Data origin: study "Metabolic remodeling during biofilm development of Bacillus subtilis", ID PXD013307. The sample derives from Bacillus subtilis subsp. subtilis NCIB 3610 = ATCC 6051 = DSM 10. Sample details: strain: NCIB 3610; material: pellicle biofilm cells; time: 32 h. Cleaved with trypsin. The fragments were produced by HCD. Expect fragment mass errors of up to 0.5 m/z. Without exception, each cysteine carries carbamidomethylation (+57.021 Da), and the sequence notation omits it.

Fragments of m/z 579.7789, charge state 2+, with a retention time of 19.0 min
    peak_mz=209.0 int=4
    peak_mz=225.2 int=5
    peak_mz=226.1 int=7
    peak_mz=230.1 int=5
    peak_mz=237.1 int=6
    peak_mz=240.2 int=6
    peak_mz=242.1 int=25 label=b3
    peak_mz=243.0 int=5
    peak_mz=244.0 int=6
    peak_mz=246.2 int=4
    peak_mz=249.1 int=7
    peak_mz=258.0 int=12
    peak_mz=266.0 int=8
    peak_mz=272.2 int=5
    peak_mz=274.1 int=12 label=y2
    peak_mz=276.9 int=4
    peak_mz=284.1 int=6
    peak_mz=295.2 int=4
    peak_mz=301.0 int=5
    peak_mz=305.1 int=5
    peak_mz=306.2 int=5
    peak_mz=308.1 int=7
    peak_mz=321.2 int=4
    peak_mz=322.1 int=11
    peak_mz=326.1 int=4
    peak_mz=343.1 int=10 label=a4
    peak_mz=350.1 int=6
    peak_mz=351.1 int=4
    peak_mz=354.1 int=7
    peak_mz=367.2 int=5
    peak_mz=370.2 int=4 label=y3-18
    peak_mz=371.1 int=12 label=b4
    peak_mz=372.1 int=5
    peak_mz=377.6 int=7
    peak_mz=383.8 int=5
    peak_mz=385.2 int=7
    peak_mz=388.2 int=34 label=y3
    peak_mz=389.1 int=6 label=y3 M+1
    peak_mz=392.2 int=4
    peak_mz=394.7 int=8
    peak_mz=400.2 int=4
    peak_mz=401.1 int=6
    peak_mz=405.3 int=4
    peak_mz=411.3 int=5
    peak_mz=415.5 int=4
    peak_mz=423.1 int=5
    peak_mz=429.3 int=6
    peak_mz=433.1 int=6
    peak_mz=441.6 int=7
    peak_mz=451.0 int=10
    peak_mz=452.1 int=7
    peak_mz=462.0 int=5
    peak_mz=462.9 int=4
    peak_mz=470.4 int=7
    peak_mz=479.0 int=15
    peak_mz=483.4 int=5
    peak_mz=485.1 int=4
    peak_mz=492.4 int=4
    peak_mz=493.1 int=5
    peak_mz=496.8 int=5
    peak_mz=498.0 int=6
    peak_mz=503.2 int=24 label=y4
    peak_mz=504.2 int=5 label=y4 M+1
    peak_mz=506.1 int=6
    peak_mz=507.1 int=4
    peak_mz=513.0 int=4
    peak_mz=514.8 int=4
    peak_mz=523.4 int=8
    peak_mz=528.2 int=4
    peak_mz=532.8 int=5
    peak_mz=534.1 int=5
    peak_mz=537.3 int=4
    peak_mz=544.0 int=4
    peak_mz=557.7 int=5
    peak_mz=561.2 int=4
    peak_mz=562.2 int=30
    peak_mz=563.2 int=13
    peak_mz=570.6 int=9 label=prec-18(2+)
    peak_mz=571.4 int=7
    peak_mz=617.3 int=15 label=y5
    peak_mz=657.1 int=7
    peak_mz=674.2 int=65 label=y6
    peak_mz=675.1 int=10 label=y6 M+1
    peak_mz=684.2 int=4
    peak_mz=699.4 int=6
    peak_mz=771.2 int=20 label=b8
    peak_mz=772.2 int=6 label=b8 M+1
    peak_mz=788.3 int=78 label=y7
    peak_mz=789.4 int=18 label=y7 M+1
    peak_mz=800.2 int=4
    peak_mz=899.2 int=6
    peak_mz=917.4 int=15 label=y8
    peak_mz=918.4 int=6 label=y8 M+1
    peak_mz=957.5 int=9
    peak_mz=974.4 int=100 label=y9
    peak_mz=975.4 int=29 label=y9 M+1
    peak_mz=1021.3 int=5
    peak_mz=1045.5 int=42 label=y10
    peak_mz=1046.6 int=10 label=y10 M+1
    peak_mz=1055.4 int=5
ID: LAGENGNDNVR
Estimated confidence: confident, 99%
Other possibilities: none
Molecular formula: C45H75N17O19 | Matched intensity: 54% | Cleavages seen: 9 of 10 | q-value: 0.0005 | Source protein: Urease subunit alpha (ureC, P77837) | Organism: Bacillus subtilis | Neutral mass: 1157.543 Da